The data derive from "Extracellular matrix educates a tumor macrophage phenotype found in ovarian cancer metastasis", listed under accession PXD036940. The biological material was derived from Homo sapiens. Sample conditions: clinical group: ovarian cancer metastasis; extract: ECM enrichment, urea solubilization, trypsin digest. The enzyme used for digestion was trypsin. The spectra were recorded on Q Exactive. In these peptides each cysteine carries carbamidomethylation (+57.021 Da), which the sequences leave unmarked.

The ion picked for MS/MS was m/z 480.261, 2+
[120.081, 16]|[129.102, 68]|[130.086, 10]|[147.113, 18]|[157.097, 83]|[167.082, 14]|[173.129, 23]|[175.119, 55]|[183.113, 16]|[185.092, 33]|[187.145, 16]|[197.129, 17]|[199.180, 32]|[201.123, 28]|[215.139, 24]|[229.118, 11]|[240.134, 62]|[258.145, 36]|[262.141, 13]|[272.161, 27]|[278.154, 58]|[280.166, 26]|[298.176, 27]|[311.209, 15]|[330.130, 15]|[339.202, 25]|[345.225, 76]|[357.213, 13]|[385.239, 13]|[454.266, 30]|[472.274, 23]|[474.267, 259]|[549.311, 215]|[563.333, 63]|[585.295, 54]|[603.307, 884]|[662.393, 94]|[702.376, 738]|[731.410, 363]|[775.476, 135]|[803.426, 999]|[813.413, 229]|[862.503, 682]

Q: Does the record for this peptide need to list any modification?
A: Yes. Modification entry: carbamylation on the N-terminus.

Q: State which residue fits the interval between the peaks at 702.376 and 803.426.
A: The observed gap, 101.050, agrees with the residue mass of threonine (T), 101.048.

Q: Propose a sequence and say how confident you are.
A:
1. [Carbamyl]-LTVEEAVR | very likely, 90%

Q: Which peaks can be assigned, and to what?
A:
129.10 a1
157.10 b1
173.13 int. TV-CO
175.12 y1
183.11 int. TV-H2O
201.12 int. TV
229.12 int. VE
240.13 b2-H2O
258.15 b2
330.13 int. EEA
339.20 b3-H2O
345.23 y3
357.21 b3
474.27 y4
585.30 y5-H2O
603.31 y5
702.38 y6
803.43 y7

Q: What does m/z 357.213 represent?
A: The peak at m/z 357.213 is b3: the first 3 residues (LTV), charge 1+.

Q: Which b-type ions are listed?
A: b1, b2 and b3.

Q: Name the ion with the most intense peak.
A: The m/z 803.426 peak is y7, meaning the last 7 residues (TVEEAVR), charge 1+.

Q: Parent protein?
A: Plectin (PLEC, Q15149), residues 4122 to 4129 (shared; other genes: 1).